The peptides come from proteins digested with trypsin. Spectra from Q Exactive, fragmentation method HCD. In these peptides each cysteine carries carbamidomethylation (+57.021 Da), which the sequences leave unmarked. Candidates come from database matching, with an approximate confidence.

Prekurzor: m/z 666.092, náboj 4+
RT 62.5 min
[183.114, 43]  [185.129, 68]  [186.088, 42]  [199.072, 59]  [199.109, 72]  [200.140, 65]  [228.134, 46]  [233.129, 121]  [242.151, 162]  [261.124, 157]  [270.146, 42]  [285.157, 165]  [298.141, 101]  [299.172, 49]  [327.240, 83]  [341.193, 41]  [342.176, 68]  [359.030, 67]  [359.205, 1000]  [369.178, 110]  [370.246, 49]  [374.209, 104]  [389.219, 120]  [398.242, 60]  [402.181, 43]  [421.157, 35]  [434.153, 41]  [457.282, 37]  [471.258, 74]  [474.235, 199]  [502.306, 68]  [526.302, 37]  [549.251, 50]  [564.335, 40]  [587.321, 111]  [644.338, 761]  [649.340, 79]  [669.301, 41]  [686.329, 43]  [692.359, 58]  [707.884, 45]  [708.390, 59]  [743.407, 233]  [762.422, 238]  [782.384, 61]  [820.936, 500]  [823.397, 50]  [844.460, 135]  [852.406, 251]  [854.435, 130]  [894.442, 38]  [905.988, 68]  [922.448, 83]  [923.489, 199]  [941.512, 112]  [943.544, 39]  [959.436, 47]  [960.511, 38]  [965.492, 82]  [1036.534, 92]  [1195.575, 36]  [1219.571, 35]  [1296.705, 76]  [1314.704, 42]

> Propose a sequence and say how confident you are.
VANLQCLCPYKPYLPTVGIDPSR [confident, 99%]

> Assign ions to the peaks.
internal AN at 186.088 | internal PT at 199.109 | internal NL-CO at 200.140 | internal NL at 228.134 | internal PY-CO at 233.129 | internal LQ at 242.151 | internal PY at 261.124 | b3 at 285.157 | internal ANL at 299.172 | y3-H2O at 341.193 | y3-NH3 at 342.176 | y3 at 359.205 | a4 at 370.246 | internal PYL at 374.209 | internal PYK at 389.219 | b4 at 398.242 | internal LQC at 402.181 | internal CPY at 421.157 | internal CLC at 434.153 | y9(2+) at 471.258 | y4 at 474.235 | internal KPYL at 502.306 | b5 at 526.302 | internal CPYK at 549.251 | y5 at 587.321 | y6 at 644.338 | y12-NH3(2+) at 649.340 | b6-NH3 at 669.301 | b6 at 686.329 | y7 at 743.407 | internal PYKPYL at 762.422 | b7-NH3 at 782.384 | y8 at 844.460 | y9-H2O at 923.489 | y9 at 941.512 | b8 at 959.436 | b10 at 1219.571 | y12-H2O at 1296.705 | y12 at 1314.704

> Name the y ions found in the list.
y3, y4, y5, y6, y7, y8, y9 and y12.

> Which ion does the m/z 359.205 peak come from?
The peak at m/z 359.205 is assigned to y3, which represents the last 3 residues (PSR), charge 1+.

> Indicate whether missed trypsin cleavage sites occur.
Zero missed sites.